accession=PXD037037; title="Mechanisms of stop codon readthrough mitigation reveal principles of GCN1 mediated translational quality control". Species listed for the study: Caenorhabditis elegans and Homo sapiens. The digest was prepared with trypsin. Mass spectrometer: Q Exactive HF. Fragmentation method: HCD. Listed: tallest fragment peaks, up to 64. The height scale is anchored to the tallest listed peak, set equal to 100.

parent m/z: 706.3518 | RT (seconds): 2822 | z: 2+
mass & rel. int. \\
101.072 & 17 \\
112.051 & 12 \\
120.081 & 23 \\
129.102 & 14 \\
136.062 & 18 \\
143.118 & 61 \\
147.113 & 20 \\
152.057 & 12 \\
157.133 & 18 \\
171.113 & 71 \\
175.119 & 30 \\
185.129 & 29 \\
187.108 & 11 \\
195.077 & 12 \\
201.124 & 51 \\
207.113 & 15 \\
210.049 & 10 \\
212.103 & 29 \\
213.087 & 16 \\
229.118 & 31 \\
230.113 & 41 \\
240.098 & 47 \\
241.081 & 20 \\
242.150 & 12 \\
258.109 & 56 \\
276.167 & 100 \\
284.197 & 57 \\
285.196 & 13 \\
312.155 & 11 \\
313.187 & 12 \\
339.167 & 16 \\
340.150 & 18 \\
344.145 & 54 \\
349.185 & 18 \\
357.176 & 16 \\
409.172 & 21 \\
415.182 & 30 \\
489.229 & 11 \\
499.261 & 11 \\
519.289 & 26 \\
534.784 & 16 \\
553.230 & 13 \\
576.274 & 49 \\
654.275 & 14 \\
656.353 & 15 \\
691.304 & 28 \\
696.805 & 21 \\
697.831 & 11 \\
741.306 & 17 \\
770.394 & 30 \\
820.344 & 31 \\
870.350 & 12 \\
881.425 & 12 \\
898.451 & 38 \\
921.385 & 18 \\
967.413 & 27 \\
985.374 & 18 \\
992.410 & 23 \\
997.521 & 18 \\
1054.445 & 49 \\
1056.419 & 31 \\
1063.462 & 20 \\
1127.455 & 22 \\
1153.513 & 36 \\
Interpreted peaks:
* 101.072 = immonium Q
* 175.119 = y1
* 201.124 = a2
* 229.118 = b2
* 344.145 = b3
* 349.185 = y3
* 415.182 = b4
* 499.261 = y9^2+
* 519.289 = y5
* 534.784 = y10^2+
* 656.353 = y6
* 697.831 = precursor-NH3^2+
* 770.394 = y7
* 881.425 = y8-NH3
* 898.451 = y8
* 997.521 = y9
Ranked matches: {"DLDAVQNHGISSR": "99%"}
Modifications: none
Precursor mass error: +2.8 ppm
Intensity explained: 25%
Bonds covered: 9 of 12
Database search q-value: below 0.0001
From protein: Chromatin target of PRMT1 protein C-terminal domain-containing protein (aly-3, Q21559)
Residues: 55-67
Order not shown by the fragments: D1-L2, G9-I10
Likely also present: GILAADESTGSM(ox)DK, charge 2, m/z 705.83; its peaks: y1 147.113, b2 171.113, b3 284.197, y5 553.230, y6 654.275, y7 741.306, y8 870.350, y9 985.374, y10 1056.419, y11 1127.455